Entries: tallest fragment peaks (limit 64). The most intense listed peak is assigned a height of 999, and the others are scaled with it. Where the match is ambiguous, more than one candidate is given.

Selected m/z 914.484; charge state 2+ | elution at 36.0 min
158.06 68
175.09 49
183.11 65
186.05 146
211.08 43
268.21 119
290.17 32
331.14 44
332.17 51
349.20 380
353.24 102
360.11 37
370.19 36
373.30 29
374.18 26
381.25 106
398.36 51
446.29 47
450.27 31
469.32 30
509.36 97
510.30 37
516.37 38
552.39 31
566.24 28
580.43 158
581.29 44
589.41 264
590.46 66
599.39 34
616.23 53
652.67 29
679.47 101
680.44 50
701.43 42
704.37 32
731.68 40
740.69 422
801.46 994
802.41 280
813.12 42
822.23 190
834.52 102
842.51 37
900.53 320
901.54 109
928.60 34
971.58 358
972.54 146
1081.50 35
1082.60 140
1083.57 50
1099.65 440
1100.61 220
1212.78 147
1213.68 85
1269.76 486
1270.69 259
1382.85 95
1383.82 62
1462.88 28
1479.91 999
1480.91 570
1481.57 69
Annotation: {"y1": 175.09, "y3": 373.30, "y5": 589.41, "y6": 704.37, "y7": 801.46, "y8": 900.53, "y9": 971.58, "y10": 1099.65, "y11": 1212.78, "y12": 1269.76, "y13": 1382.85, "y14": 1479.91, "y14++": 740.69, "y15++": 822.23, "b2": 186.05, "b3": 349.20, "b4": 446.29, "b6": 616.23, "b9": 928.60, "y10-NH3": 1082.60, "y14-NH3": 1462.88, "y15-H2O++": 813.12, "b3-H2O": 331.14, "b3-NH3": 332.17, "b6-NH3": 599.39, "a7": 701.43, "y5 isotope": 590.46, "y7 isotope": 802.41, "y8 isotope": 901.54, "y9 isotope": 972.54, "y10-NH3 isotope": 1083.57, "y10 isotope": 1100.61, "y11 isotope": 1213.68, "y12 isotope": 1270.69, "y13 isotope": 1383.82, "y14 isotope": 1480.91}
First choice: NAYPLGLQAVPDSEVVR, 99%
Mods: none
Formula: C81H130N22O26
Monoisotopic mass: 1826.9527 Da
Share of listed intensity explained: 82%
Bonds covered: 13 of 16
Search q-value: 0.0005
Residues whose order the peaks leave open: N1-A2, S13-E14

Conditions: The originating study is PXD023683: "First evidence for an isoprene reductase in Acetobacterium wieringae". Pooled cell aggregates bead-beaten, 30 kDa filter washed, FASP with DTT/iodoacetamide and trypsin; nanoLC C18 30 min gradient, Orbitrap Fusion Lumos positive ESI data-dependent acquisition, label-free. Sample details: organism: enrichment culture (Acetobacterium wieringae and Comamonas sp.); material: cells; medium: H2/bicarbonate minimal medium; treatment: isoprene; time: 10 days. The protein sample was treated with trypsin for digestion. Instrument = Orbitrap Fusion Lumos; fragmentation = HCD. Fragment masses are of low resolution, good to about 0.5 m/z.